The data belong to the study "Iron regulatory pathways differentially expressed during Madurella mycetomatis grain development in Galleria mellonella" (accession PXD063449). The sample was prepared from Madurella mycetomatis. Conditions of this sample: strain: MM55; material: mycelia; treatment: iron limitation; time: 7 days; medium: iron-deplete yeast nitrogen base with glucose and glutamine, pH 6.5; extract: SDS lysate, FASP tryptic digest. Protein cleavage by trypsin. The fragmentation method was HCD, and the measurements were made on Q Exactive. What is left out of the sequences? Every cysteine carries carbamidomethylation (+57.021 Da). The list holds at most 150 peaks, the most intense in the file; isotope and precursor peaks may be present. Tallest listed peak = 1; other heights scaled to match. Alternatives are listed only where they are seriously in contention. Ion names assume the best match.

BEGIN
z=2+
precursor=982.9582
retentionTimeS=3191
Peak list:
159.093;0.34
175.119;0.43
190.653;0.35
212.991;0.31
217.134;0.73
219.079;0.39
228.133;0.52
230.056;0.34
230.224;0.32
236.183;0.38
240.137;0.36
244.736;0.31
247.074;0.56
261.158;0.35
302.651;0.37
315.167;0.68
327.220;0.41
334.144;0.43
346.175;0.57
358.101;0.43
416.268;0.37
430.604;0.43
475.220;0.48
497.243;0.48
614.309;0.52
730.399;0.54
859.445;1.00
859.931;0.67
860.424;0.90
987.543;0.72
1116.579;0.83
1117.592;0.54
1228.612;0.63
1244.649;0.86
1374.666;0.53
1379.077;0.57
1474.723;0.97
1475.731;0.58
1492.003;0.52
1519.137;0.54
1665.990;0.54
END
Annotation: 175.119 is y1 +R | 416.268 is y3 +QI | 730.399 is y5 +WQ | 859.445 is y6 +E | 987.543 is y7 +K | 1116.579 is y8 +E | 1244.649 is y9 +Q | 1474.723 is y11 +TE | 859.931 is y13²⁺ +PF | 247.074 is b2 +DM | 614.309 is y9-NH3²⁺ | 219.079 is a2 | 346.175 is internal PFT | 475.220 is internal PFTE | 159.093 is imm(W) | 1475.731 is y11 13C
Proposed peptide: DMPFTEQEKEWQQIR, 99%
Modifications: none
Share of listed intensity explained: 45%
Bond coverage: 9 of 14
Protein's organism: Madurella mycetomatis
Neutral mass: 1963.902 Da
Stretches of unproven order: D1-M2, P3-F4, T5-E6, W11-Q12, Q13-I14